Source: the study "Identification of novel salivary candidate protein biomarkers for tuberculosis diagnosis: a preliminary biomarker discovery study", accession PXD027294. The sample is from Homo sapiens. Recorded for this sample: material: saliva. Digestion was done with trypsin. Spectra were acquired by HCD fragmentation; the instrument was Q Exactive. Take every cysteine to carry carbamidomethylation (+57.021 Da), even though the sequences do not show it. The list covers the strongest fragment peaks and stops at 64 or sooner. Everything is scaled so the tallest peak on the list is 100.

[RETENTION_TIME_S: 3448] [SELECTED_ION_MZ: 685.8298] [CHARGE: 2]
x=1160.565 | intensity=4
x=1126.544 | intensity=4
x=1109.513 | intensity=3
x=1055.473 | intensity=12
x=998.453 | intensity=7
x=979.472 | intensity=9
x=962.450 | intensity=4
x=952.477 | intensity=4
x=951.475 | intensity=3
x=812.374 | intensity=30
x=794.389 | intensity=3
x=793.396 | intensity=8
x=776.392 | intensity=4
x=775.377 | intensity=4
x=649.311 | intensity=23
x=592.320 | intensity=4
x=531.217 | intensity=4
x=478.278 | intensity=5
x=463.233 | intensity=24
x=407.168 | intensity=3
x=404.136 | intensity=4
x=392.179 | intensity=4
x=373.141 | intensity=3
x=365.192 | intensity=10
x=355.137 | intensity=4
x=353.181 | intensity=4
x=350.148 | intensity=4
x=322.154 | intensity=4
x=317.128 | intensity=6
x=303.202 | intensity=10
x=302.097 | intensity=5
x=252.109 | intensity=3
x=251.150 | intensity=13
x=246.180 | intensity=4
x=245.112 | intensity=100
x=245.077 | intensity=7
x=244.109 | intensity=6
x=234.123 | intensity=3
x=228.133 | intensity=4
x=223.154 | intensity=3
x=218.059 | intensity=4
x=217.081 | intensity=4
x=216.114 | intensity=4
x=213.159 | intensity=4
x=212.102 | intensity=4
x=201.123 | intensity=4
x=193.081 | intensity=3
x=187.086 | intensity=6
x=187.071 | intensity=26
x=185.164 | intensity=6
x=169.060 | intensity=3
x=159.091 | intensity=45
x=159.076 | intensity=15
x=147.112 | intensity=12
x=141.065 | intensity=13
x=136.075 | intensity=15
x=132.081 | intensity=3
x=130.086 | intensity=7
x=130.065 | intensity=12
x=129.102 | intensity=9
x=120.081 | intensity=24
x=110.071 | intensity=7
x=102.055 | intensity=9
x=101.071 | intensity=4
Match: LHNLNSNWFPE, probability 99%
Modifications: none
Molecular formula: C63H87N17O18
Calculated mass: 1369.6415 Da
Precursor mass error: +2.6 ppm
Matched intensity: 44%
Bonds covered: 7 of 10
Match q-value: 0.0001
Protein: Alpha-amylase 1A (AMY1A, P0DUB6)
Location: 229-239
Termini: one end was not made by the enzyme
Assigned peaks: 245.112 = y2+; 392.179 = y3+; 251.150 = b2+; 365.192 = b3+; 478.278 = b4+; 592.320 = b5+; 793.396 = b7+; 979.472 = b8+; 1126.544 = b9+; 775.377 = b7-H2O+; 962.450 = b8-NH3+; 1109.513 = b9-NH3+; 223.154 = a2+; 951.475 = a8+; 228.133 = internal NL; 252.109 = internal HN; 102.055 = E immonium; 110.071 = H immonium; 120.081 = F immonium; 159.091 = W immonium; 952.477 = a8+ iso1